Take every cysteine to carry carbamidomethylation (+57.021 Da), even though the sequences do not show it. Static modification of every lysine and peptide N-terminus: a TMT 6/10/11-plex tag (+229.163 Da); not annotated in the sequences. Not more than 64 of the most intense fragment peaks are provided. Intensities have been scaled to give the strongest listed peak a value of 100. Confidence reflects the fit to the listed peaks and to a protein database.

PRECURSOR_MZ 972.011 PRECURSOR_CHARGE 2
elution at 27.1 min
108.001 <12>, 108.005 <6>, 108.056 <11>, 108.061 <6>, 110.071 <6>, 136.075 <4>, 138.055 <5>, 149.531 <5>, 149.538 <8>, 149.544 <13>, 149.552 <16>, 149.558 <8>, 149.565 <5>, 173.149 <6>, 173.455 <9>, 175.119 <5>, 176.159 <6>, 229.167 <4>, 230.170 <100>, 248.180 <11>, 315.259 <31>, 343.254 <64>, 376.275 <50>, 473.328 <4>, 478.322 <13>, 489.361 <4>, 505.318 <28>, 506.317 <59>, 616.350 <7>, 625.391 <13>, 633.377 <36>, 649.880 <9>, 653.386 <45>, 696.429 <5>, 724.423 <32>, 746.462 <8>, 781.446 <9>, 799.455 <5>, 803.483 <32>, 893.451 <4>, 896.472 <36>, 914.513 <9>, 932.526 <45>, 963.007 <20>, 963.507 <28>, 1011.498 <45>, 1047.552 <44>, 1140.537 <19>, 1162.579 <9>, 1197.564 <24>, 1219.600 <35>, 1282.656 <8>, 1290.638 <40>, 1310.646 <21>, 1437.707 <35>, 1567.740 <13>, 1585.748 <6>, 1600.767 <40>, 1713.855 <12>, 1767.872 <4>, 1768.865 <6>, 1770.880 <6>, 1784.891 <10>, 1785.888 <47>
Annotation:
mz,ion
376.275,y(1)
505.318,y(2)
633.377,y(3)
746.462,y(4)
803.483,y(5)
932.526,y(6)
1047.552,y(7)
1162.579,y(8)
1219.600,y(9)
1290.638,y(10)
1437.707,y(11)
1600.767,y(12)
343.254,b(1)
506.317,b(2)
653.386,b(3)
724.423,b(4)
781.446,b(5)
896.472,b(6)
1011.498,b(7)
1140.537,b(8)
1197.564,b(9)
1310.646,b(10)
1567.740,b(12)
616.350,y(3)-NH3
914.513,y(6)-H2O
315.259,a(1)
478.322,a(2)
625.391,a(3)
696.429,a(4)
1282.656,a(10)
963.007,precursor-H2O^2+
963.507,precursor-NH3^2+
136.075,imm Y
230.170,whole tag
Plausible peptides:
1) LYFAGDDEGIQEK (prob. 0.99)
Modifications: only the fixed ones
Bond coverage: 12 of 12
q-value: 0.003
From protein: A-kinase anchor protein 3 (AKAP3, O75969)
Organism: Homo sapiens
Measured neutral mass: 1942.007 Da
Termini: one end was not made by the enzyme

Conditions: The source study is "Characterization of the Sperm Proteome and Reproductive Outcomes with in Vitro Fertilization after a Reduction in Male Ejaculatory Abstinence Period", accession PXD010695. Source species: Homo sapiens. The peptides result from digestion with trypsin. Peptides were fragmented with HCD and the spectra were recorded on Orbitrap Fusion.